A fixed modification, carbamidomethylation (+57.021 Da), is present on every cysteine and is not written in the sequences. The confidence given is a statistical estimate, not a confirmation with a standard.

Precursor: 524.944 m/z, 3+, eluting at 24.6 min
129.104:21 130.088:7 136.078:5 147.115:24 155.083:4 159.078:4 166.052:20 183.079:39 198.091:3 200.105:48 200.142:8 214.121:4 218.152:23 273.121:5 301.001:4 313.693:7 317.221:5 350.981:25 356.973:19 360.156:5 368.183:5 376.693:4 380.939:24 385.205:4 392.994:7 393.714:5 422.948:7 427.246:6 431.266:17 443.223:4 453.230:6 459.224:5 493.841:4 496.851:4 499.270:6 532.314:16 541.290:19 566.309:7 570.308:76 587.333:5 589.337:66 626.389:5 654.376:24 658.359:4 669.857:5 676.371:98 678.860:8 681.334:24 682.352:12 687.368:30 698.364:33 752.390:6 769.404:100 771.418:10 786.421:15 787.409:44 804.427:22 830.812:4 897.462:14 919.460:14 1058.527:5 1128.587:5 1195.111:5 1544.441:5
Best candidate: AQARNLDQSGTNVAK
Certainty: secure, 99%
Alternative assignments: -
Modifications: none
Formula: C63H109N23O24
Calculated mass: 1571.8016 Da
Bond coverage: 12 of 14
Taxon: Homo sapiens
Measured neutral mass: 1571.810 Da
Peak annotations: y1 = 147.115 | y2 = 218.152 | y3 = 317.221 | y4 = 431.266 | y5 = 532.314 | y6 = 589.337 | y7 = 676.371 | y8 = 804.427 | y9 = 919.460 | y13 2+ = 687.368 | b2 = 200.105 | b4 = 427.246 | b5 = 541.290 | b6 = 654.376 | b7 = 769.404 | b7 2+ = 385.205 | b8 = 897.462 | y1-H2O = 129.104 | y1-NH3 = 130.088 | y2-H2O = 200.142 | y7-H2O = 658.359 | y8-H2O = 786.421 | y8-NH3 = 787.409 | y8-H2O 2+ = 393.714 | y11-H2O = 1128.587 | y13-NH3 2+ = 678.860 | b2-NH3 = 183.079 | b7-NH3 2+ = 376.693 | internal GT = 159.078 | internal NV = 214.121 | internal QSG = 273.121 | internal SGTN = 360.156 | internal RNLD = 499.270

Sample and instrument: The sample under study is from Homo sapiens. Digestion of the proteins employed trypsin. The method of fragmentation was HCD.